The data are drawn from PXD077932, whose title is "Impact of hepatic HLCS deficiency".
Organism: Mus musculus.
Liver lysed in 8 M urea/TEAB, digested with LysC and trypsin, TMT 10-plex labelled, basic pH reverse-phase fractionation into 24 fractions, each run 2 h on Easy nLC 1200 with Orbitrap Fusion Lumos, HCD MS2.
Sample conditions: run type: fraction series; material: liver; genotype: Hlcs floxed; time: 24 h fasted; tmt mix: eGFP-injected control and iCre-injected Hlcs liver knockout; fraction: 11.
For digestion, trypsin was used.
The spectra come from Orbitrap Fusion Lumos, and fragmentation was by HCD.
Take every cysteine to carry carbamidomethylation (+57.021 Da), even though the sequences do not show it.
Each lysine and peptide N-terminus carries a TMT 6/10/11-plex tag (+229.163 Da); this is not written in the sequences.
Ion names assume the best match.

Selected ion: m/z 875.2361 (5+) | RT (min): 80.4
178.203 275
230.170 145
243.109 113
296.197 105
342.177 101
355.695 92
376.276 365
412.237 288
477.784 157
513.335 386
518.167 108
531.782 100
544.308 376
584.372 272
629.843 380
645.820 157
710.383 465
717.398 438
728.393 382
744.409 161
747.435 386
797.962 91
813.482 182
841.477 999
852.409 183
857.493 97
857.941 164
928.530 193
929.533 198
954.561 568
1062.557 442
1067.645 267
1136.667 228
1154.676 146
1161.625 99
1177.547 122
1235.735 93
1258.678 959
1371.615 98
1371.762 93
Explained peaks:
m/z 230.170: cleaved tag
m/z 243.109: QN internal
m/z 342.177: VQN internal
m/z 376.276: y1
m/z 513.335: y2
m/z 531.782: y6^2
m/z 544.308: b3
m/z 584.372: y3
m/z 629.843: y8^2
m/z 710.383: b5-H2O
m/z 728.393: b5
m/z 747.435: y4
m/z 813.482: a6
m/z 841.477: b6
m/z 857.941: y13^2
m/z 954.561: b7
m/z 1062.557: y6
m/z 1067.645: b8
m/z 1136.667: b9-H2O
m/z 1154.676: b9
m/z 1161.625: y7
m/z 1235.735: b10-H2O
m/z 1258.678: y8
m/z 1371.762: y9
Peptide: GAWPSILLSVQNVIDCGNAGSCEGGNDLPVWEYAHK
Probability: 90%
Mods: only the fixed ones
Theoretical neutral mass: 4371.1458 Da
Explained intensity: 74%
Backbone bonds with an ion: 15 of 35
Measured neutral mass: 4371.144 Da
Residues the ladder does not order: G1-W3, P4-S5, V10-E23, G24-D27, W31-E32